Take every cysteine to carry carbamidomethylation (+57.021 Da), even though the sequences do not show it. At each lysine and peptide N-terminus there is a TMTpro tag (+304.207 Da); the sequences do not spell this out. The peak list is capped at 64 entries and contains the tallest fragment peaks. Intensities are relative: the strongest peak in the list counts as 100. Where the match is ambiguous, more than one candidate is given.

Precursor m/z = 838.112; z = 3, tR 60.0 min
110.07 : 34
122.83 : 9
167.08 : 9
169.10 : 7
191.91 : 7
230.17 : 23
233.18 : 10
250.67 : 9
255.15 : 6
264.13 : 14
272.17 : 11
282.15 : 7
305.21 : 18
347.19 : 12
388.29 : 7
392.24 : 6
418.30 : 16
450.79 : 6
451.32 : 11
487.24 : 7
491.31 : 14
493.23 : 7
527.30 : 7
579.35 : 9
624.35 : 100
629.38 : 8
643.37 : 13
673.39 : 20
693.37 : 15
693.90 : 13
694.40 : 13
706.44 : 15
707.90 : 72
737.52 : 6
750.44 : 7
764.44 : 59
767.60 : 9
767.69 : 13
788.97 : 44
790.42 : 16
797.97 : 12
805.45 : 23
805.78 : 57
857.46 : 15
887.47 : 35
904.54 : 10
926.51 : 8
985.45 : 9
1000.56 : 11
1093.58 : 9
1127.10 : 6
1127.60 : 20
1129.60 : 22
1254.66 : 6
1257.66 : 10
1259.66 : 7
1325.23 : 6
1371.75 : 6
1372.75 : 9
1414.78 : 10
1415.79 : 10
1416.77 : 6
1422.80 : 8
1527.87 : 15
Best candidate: KYQEQELPPS(ph)PPSAPR
ID confidence: 0.99
Matched intensity: 57% | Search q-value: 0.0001 | Taxon: Mus musculus | Residues whose order the peaks leave open: Q3-E4, P8-S10, P12-A14, P15-R16
Interpreted peaks:
y2 272.17
y5 527.30
y6 624.35
y9 985.45
y9^2 493.23
b1 737.52
b2^2 450.79
b4^2 579.35
b5^2 643.37
b6 1414.78
b6^2 707.90
b7 1527.87
b7^2 764.44
y2-NH3 255.15
y7-H3PO4 693.37
y7-H3PO4^2 347.19
y8-H3PO4 790.42
y9-H3PO4 887.47
y10-H3PO4 1000.56
y11-H3PO4 1129.60
y12-H3PO4 1257.66
prec-H3PO4^3 805.45
int(AP) 169.10
int(PPS-H2O) 264.13
int(PPS) 282.15
tag ion 305.21
prec-H3PO4^3 M+1 805.78
b6 M+1 1415.79

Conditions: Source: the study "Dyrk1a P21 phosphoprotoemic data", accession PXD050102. Source organism: Mus musculus. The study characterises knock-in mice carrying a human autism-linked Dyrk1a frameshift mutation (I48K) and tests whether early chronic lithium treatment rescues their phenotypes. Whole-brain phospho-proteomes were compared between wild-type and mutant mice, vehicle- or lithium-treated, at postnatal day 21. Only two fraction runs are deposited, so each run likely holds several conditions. Experimental condition: material: whole brain; time: postnatal day 21; extract: phosphopeptide immunoaffinity enrichment. The peptides come from proteins digested with trypsin. These are HCD spectra acquired on Orbitrap Fusion.